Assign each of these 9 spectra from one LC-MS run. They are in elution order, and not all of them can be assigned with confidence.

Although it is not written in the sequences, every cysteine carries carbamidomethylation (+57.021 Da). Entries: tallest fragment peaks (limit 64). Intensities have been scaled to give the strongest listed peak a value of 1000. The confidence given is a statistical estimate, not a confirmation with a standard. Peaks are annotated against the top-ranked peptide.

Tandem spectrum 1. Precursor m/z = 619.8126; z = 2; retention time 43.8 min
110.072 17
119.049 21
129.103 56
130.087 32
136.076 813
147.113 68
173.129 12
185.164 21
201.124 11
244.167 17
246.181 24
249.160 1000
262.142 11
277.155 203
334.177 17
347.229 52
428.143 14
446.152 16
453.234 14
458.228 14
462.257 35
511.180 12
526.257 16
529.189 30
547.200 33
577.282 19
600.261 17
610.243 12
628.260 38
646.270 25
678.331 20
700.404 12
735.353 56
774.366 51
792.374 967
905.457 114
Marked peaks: {"147.113": "y1", "246.181": "y2", "347.229": "y3", "462.257": "y4", "577.282": "y5", "678.331": "y6", "735.353": "y7", "792.374": "y8", "905.457": "y9", "453.234": "y9(2+)", "334.177": "b2", "129.103": "y1-H2O", "130.087": "y1-NH3", "774.366": "y8-H2O", "526.257": "y10-NH3(2+)", "173.129": "TV-CO internal", "201.124": "TV internal", "249.160": "YL-CO internal", "277.155": "YL internal", "136.076": "imm. Y"}
Call: [Acetyl]-KYLGGTDDTVK
Est. probability: 0.85
Also possible: nothing close

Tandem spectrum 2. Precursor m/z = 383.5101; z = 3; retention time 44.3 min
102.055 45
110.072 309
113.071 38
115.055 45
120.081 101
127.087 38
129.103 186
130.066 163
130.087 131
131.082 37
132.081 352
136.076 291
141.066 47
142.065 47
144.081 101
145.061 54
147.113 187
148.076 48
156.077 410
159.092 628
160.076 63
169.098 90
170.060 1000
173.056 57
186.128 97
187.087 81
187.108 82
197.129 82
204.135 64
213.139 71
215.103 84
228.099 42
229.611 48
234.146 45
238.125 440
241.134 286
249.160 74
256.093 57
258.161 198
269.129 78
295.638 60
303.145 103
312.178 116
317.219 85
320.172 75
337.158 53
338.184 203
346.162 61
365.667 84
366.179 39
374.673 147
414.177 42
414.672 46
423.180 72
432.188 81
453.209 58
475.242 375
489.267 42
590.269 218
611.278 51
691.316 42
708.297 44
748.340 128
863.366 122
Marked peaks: {"156.077": "y1", "312.178": "y2", "475.242": "y3", "238.125": "y3(2+)", "590.269": "y4", "295.638": "y4(2+)", "691.316": "y5", "346.162": "y5(2+)", "748.340": "y6", "374.673": "y6(2+)", "863.366": "y7", "432.188": "y7(2+)", "229.611": "y3-NH3(2+)", "337.158": "y5-H2O(2+)", "365.667": "y6-H2O(2+)", "423.180": "y7-H2O(2+)", "258.161": "a2", "145.061": "DG-CO internal", "173.056": "DG internal", "187.108": "VD-CO internal", "215.103": "VD internal", "320.172": "YR internal", "110.072": "imm. H", "136.076": "imm. Y", "159.092": "imm. W"}
Call: WVDGTDYRH
Est. probability: 0.99
Also possible: nothing close

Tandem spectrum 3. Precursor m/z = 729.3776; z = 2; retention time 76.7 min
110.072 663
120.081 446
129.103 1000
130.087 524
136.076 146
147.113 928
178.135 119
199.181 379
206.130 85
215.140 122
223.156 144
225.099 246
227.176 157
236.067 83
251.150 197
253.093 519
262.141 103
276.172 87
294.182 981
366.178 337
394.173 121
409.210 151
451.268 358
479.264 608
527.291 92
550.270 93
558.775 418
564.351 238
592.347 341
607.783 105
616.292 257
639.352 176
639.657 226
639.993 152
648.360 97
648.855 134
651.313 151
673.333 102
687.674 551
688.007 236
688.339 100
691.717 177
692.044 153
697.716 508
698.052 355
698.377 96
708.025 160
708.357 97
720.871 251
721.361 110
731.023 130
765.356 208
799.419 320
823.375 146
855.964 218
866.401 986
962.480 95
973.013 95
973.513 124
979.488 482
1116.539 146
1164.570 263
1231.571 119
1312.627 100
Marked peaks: {"147.113": "y1", "294.182": "y2", "409.210": "y3", "651.313": "y5", "765.356": "y6", "866.401": "y7", "979.488": "y8", "1116.539": "y9", "558.775": "y9(2+)", "1231.571": "y10", "616.292": "y10(2+)", "227.176": "b2", "479.264": "b4", "592.347": "b5", "1164.570": "b10", "129.103": "y1-H2O", "130.087": "y1-NH3", "276.172": "y2-H2O", "550.270": "y9-NH3(2+)", "607.783": "y10-NH3(2+)", "199.181": "a2", "451.268": "a4", "564.351": "a5", "215.140": "IT internal", "223.156": "HI-CO internal", "225.099": "DH-CO internal", "251.150": "HI internal", "253.093": "DH internal", "366.178": "LDH internal", "110.072": "imm. H", "120.081": "imm. F"}
Call: LLDHITNNQDFK
Est. probability: 0.99
Also possible: nothing close

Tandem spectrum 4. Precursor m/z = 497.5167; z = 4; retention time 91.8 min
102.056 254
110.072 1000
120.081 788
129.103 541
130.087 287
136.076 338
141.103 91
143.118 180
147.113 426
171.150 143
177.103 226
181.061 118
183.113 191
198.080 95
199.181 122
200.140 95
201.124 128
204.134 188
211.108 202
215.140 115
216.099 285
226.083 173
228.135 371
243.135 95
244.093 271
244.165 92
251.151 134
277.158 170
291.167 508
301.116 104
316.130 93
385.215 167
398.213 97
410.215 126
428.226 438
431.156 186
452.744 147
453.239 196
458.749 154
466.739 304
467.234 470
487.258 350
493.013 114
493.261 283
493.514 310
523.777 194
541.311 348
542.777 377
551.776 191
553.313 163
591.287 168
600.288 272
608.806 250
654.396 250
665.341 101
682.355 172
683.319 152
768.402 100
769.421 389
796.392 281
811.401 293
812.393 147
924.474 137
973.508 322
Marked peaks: {"147.113": "y1", "204.134": "y2", "291.167": "y3", "428.226": "y4", "541.311": "y5", "654.396": "y6", "769.421": "y7", "385.215": "y7(2+)", "458.749": "y8(2+)", "973.508": "y9", "487.258": "y9(2+)", "551.776": "y10(2+)", "608.806": "y11(2+)", "665.341": "y12(2+)", "130.087": "y1-NH3", "410.215": "y4-H2O", "542.777": "y10-H2O(2+)", "600.288": "y11-NH3(2+)", "129.103": "a1", "493.013": "prec-H2O(4+)", "493.261": "prec-NH3(4+)", "200.140": "IN-CO internal", "216.099": "NE-CO internal", "226.083": "NE-H2O internal", "228.135": "IN internal", "244.093": "NE internal", "251.151": "LH internal", "301.116": "NEG internal", "102.056": "imm. E", "110.072": "imm. H", "120.081": "imm. F", "493.514": "prec-NH3(4+)+i"}
Call: [Carbamyl]-LPFEKINEGFDLLHSGK
Est. probability: 0.99
Also possible: nothing close

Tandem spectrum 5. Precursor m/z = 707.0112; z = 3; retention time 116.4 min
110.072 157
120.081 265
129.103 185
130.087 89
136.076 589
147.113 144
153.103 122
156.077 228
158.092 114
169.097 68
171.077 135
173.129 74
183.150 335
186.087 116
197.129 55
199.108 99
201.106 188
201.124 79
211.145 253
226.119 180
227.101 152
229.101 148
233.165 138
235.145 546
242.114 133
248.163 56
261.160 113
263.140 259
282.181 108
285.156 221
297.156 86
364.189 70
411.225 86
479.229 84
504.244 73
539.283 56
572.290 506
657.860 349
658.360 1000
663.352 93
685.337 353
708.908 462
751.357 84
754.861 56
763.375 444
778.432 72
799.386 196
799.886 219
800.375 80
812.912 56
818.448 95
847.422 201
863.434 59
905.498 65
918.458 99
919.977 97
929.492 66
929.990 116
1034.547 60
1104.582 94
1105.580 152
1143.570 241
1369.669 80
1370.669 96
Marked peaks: {"156.077": "y1", "847.422": "y7", "918.458": "y8", "1143.570": "y10", "572.290": "y10(2+)", "685.337": "y12(2+)", "799.386": "y14(2+)", "263.140": "b2", "364.189": "b3", "504.244": "b5-H2O", "235.145": "a2", "226.119": "APG internal", "297.156": "PQA internal", "110.072": "imm. H", "120.081": "imm. F", "136.076": "imm. Y", "799.886": "y14(2+)+i"}
Call: YVTSAPMPEPQAPGRYFAH
Est. probability: 0.99
Also possible: nothing close

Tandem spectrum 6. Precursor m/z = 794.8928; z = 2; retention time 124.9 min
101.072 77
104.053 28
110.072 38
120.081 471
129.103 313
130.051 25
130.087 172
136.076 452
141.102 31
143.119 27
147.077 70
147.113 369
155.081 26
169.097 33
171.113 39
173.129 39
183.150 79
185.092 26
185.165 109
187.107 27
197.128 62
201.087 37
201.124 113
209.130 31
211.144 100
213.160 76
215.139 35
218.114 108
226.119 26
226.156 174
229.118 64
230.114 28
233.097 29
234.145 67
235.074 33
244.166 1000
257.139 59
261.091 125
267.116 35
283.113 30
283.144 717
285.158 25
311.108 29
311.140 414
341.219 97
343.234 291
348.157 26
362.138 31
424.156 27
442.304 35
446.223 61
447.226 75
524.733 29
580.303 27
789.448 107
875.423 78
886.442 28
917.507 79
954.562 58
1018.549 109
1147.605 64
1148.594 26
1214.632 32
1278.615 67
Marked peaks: {"147.113": "y1", "244.166": "y2", "343.234": "y3", "442.304": "y4", "789.448": "y7", "917.507": "y8", "1147.605": "y10", "311.140": "b2", "129.103": "y1-H2O", "130.087": "y1-NH3", "226.156": "y2-H2O", "954.562": "y9-CH4SO", "283.144": "a2", "185.165": "LV-CO internal", "197.128": "VP internal", "213.160": "LV internal", "230.114": "TQ internal", "233.097": "ME-CO internal", "235.074": "SM[Oxidation] internal", "261.091": "ME internal", "348.157": "SM[Oxidation]L internal", "362.138": "MET internal", "424.156": "YME internal", "447.226": "SM[Oxidation]LV internal", "101.072": "imm. Q", "104.053": "imm. M", "120.081": "imm. F", "136.076": "imm. Y"}
Call: FYMETQSM[Oxidation]LVVPK
Est. probability: 0.99
Also possible: nothing close

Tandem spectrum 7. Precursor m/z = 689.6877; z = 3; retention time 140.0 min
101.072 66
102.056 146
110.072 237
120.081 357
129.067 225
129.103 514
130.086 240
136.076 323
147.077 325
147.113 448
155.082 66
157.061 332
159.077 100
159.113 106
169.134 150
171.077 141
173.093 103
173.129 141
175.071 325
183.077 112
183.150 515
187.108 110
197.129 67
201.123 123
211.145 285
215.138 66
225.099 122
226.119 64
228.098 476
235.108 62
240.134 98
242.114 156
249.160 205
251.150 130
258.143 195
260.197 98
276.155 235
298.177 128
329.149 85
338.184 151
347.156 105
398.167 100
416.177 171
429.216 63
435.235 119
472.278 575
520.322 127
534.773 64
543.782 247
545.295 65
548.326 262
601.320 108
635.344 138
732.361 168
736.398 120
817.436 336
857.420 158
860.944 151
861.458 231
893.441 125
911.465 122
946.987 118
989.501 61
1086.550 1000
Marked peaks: {"147.113": "y1", "276.155": "y2", "472.278": "y4", "601.320": "y5", "732.361": "y6", "989.501": "y9", "1086.550": "y10", "543.782": "y10(2+)", "817.436": "y15(2+)", "860.944": "y16(2+)", "911.465": "y17(2+)", "946.987": "y18(2+)", "175.071": "b2", "347.156": "b4", "129.103": "y1-H2O", "130.086": "y1-NH3", "258.143": "y2-H2O", "534.773": "y10-H2O(2+)", "157.061": "b2-H2O", "228.098": "b3-H2O", "329.149": "b4-H2O", "416.177": "b5-H2O", "147.077": "a2", "155.082": "PG internal", "159.077": "SA internal", "169.134": "PV-CO internal", "173.093": "AT internal", "173.129": "IS-CO internal", "183.150": "PI-CO internal", "197.129": "PV internal", "201.123": "IS internal", "211.145": "PI internal", "225.099": "SH internal", "242.114": "PGS internal", "251.150": "HL internal", "298.177": "SPI internal", "338.184": "ISH internal", "435.235": "PISH internal", "102.056": "imm. E", "110.072": "imm. H"}
Call: SSATSPISHLPGSLMEPVEK
Est. probability: 0.99
Also possible: nothing close

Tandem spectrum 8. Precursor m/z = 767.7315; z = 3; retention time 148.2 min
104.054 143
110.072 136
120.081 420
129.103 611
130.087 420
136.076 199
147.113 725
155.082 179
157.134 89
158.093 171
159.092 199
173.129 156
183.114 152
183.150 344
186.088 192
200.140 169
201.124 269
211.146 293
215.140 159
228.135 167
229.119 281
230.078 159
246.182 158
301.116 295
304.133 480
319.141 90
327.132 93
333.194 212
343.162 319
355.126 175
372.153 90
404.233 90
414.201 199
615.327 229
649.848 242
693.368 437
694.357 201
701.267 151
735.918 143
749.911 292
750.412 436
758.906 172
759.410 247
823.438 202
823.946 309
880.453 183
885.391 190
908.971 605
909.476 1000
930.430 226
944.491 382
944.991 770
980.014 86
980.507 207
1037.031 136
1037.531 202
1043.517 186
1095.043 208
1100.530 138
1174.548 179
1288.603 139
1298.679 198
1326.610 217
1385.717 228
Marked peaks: {"147.113": "y1", "333.194": "y2", "404.233": "y3", "615.327": "y5", "1298.679": "y11", "649.848": "y11(2+)", "1385.717": "y12", "693.368": "y12(2+)", "749.911": "y13(2+)", "823.438": "y14(2+)", "880.453": "y15(2+)", "908.971": "y16(2+)", "944.491": "y17(2+)", "980.014": "y18(2+)", "1037.031": "y19(2+)", "229.119": "b2", "343.162": "b3", "414.201": "b4", "1100.530": "b11", "129.103": "y1-H2O", "130.087": "y1-NH3", "201.124": "a2", "301.116": "N[Deamidated]NA internal", "319.141": "GNF internal", "372.153": "N[Deamidated]NAA internal", "120.081": "imm. F", "159.092": "imm. W", "750.412": "y13(2+)+i", "823.946": "y14(2+)+i", "909.476": "y16(2+)+i", "944.991": "y17(2+)+i", "1037.531": "y19(2+)+i"}
Call: IN[Deamidated]NAAGNFISPTERLSPNAWK
Est. probability: 0.75
Also possible: INN[Deamidated]AAGNFISPTERLSPNAWK - 0.20
Too few site-determining ions to place the modification firmly.

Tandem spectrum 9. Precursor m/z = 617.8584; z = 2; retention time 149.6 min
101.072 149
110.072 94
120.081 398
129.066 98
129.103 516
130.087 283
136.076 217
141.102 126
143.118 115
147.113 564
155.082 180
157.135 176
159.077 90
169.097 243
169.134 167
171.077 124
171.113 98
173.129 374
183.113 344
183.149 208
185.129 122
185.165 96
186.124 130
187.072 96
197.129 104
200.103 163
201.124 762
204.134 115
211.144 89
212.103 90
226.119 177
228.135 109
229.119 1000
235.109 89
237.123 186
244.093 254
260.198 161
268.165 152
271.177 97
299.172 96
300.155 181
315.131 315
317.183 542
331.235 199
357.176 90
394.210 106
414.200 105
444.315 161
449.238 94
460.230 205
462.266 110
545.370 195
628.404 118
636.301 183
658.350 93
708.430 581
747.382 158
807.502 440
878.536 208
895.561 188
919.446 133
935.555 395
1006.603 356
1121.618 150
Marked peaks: {"147.113": "y1", "260.198": "y2", "331.235": "y3", "444.315": "y4", "545.370": "y5", "708.430": "y6", "807.502": "y7", "878.536": "y8", "935.555": "y9", "1006.603": "y10", "1121.618": "y11", "229.119": "b2", "300.155": "b3", "357.176": "b4", "129.103": "y1-H2O", "130.087": "y1-NH3", "201.124": "a2", "101.072": "AG-CO internal", "129.066": "AG internal", "143.118": "AV-CO internal", "157.135": "LA-CO internal", "159.077": "DA-CO internal", "171.113": "AV internal", "185.129": "LA internal", "187.072": "DA internal", "200.103": "AGA internal", "228.135": "GAV internal", "244.093": "DAG internal", "299.172": "AGAV internal", "315.131": "DAGA internal", "449.238": "YTLA internal", "136.076": "imm. Y"}
Call: LDAGAVYTLALK
Est. probability: 0.99
Also possible: nothing close

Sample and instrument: This sample is of Homo sapiens origin. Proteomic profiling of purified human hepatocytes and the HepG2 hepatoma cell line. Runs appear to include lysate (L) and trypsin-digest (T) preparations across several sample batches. Fragmentation by HCD.